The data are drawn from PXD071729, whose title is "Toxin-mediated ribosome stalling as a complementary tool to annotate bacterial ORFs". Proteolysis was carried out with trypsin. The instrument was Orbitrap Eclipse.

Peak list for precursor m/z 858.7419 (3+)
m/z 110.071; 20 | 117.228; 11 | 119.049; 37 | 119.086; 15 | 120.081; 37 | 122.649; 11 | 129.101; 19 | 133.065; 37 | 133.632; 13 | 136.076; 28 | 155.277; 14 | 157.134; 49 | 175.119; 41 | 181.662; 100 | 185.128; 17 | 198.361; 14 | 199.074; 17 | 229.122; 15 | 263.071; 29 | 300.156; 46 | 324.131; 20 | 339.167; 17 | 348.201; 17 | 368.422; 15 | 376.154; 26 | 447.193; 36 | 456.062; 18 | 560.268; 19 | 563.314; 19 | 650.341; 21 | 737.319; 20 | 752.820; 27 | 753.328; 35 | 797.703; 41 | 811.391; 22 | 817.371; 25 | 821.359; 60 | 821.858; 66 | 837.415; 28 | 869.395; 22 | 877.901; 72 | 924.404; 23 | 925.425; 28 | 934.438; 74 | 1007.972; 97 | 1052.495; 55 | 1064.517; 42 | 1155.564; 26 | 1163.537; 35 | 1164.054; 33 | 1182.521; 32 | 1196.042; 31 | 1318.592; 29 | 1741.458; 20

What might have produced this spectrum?
1. ALDM[+15.9949]LFILHADHEQNC[+57.0215]STSTVR - high, 99%

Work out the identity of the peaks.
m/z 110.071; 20 imm(H) | 117.228; 11 n/a | 119.049; 37 n/a | 119.086; 15 n/a | 120.081; 37 imm(F) | 122.649; 11 n/a | 129.101; 19 n/a | 133.065; 37 n/a | 133.632; 13 n/a | 136.076; 28 n/a | 155.277; 14 n/a | 157.134; 49 a2 | 175.119; 41 y1 | 181.662; 100 n/a | 185.128; 17 b2 | 198.361; 14 n/a | 199.074; 17 n/a | 229.122; 15 n/a | 263.071; 29 DM[+15.9949] internal | 300.156; 46 b3 | 324.131; 20 HAD internal | 339.167; 17 n/a | 348.201; 17 n/a | 368.422; 15 n/a | 376.154; 26 LDM[+15.9949] internal | 447.193; 36 b4 | 456.062; 18 n/a | 560.268; 19 b5 | 563.314; 19 y5 | 650.341; 21 y6 | 737.319; 20 n/a | 752.820; 27 y13^2+ | 753.328; 35 y13^2+ iso1 | 797.703; 41 n/a | 811.391; 22 n/a | 817.371; 25 n/a | 821.359; 60 y14^2+ | 821.858; 66 y14^2+ iso1 | 837.415; 28 n/a | 869.395; 22 y15-NH3^2+ | 877.901; 72 y15^2+ | 924.404; 23 y8 | 925.425; 28 y16-H2O^2+ | 934.438; 74 y16^2+ | 1007.972; 97 y17^2+ | 1052.495; 55 y9 | 1064.517; 42 y18^2+ | 1155.564; 26 n/a | 1163.537; 35 n/a | 1164.054; 33 n/a | 1182.521; 32 n/a | 1196.042; 31 n/a | 1318.592; 29 y11 | 1741.458; 20 n/a

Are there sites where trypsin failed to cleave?
Zero missed sites.

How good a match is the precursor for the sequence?
Since the calculated m/z is 858.7407, the error works out to +1.4 ppm.

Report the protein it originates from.
Citrate synthase 1 (gltA2, P9WPD5), residues 221 to 242.

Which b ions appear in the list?
b2, b3, b4 and b5.